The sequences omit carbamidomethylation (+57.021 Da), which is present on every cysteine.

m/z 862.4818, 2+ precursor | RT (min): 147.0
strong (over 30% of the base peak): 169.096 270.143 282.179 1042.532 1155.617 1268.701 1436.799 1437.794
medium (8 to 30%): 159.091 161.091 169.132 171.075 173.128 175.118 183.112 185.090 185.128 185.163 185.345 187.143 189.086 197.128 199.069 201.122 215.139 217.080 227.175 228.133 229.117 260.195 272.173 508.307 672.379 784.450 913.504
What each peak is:
ion	m/z
a2	161.091
int. PA	169.096
int. VP-CO	169.132
b2-H2O	171.075
int. AL	185.128
b2	189.086
int. VP	197.128
int. LI	227.175
y2	260.195
b3-H2O	270.143
int. PAL	282.179
y4	508.307
y6	784.450
y7	913.504
y8	1042.532
y9	1155.617
y10	1268.701
y12	1436.799
y12 iso1	1437.794
Best candidate: TSVPALIEELYTFLK, probability 99%
Backbone bonds with an ion: 9 of 14 | Stretches of unproven order: T1-S2, P4-A5, L10-Y11, T12-F13, L14-K15

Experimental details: Cleaved with trypsin. Mass spectrometer: Q Exactive.